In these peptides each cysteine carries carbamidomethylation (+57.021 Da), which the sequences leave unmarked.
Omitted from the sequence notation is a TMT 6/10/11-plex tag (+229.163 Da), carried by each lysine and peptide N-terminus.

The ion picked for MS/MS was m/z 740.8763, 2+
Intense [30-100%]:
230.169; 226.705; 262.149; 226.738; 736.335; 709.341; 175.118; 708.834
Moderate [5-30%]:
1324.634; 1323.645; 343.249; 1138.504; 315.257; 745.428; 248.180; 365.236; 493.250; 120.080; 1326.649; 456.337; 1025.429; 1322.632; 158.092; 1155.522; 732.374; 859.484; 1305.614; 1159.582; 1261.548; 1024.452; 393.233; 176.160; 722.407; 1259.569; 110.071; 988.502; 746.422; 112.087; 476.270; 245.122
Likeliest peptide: ILSSDNEGNFR 90%
Elemental formula: C60[13C]4H102N17[15N]O22
Calculated monoisotopic mass: 1479.7521 Da
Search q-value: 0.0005
Observed mass: 1479.738 Da
Order taken from the database: S3-D5, G8-N9
Annotation: y1 175.118, y4 493.250, y6 736.335, y9 1025.429, y10 1138.504, b1 343.249, b2 456.337, b5 745.428, b6 859.484, b7 988.502, b9 1159.582, y1-17 158.092, a1 315.257, p-17^2+ 732.374, immonium R-17 112.087, immonium F 120.080, intact tag 230.169, b5 13C 746.422

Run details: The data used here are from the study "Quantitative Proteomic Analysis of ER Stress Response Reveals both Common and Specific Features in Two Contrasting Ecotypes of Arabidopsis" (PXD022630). Taxonomy: Arabidopsis thaliana. Sample details: material: whole seedlings. The protease used was trypsin. Fragmentation was carried out by HCD, with Q Exactive as the instrument.